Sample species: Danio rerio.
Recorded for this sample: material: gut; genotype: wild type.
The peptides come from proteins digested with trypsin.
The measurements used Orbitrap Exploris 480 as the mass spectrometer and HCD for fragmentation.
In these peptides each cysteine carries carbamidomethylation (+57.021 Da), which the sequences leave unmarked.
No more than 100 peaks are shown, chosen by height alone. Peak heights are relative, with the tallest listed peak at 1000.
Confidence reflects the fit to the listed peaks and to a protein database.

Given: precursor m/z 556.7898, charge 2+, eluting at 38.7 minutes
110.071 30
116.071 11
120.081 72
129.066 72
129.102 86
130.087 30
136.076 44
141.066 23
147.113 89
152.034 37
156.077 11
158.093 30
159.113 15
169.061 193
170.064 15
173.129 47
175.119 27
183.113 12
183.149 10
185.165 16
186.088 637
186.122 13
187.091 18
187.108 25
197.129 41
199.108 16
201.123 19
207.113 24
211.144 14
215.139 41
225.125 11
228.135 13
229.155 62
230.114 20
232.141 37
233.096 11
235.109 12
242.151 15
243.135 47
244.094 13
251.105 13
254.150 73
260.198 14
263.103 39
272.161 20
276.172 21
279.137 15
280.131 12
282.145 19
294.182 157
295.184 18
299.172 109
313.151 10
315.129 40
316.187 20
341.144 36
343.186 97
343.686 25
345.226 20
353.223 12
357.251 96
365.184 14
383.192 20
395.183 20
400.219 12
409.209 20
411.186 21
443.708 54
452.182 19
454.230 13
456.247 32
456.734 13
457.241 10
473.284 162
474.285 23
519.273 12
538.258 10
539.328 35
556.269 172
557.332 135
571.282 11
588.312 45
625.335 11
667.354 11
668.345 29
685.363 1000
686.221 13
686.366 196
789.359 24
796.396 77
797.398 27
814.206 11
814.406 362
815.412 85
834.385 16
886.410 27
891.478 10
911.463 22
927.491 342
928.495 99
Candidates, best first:
#1 GQIEPDQLGR (prob. 0.99)
Modified residues: none
Chemical formula: C46H77N15O17
Precursor error: +2.6 ppm
Bonds covered: 8 of 9
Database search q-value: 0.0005
Protein match: N-acetyltaurine hydrolase (pter, Q0P3Z2)
Position in protein: 13-22
Species: Danio rerio
Identified fragments: 158.093 is a2 | 169.061 is b2-NH3 | 170.064 is b2-NH3+i | 175.119 is y1 | 186.088 is b2 | 187.091 is b2+i | 215.139 is int. IE-CO | 225.125 is int. IE-H2O | 232.141 is y2 | 242.151 is int. QI | 243.135 is int. IE | 244.094 is int. DQ | 282.145 is b3-NH3 | 299.172 is b3 | 341.144 is int. PDQ | 343.186 is y6^2 | 343.686 is y6^2+i | 345.226 is y3 | 411.186 is b4-NH3 | 454.230 is int. PDQL | 473.284 is y4 | 474.285 is y4+i | 519.273 is y9-H2O^2 | 571.282 is y5-NH3 | 588.312 is y5 | 667.354 is y6-H2O | 685.363 is y6 | 686.366 is y6+i | 796.396 is y7-H2O | 797.398 is y7-H2O+i | 814.406 is y7 | 815.412 is y7+i | 927.491 is y8 | 928.495 is y8+i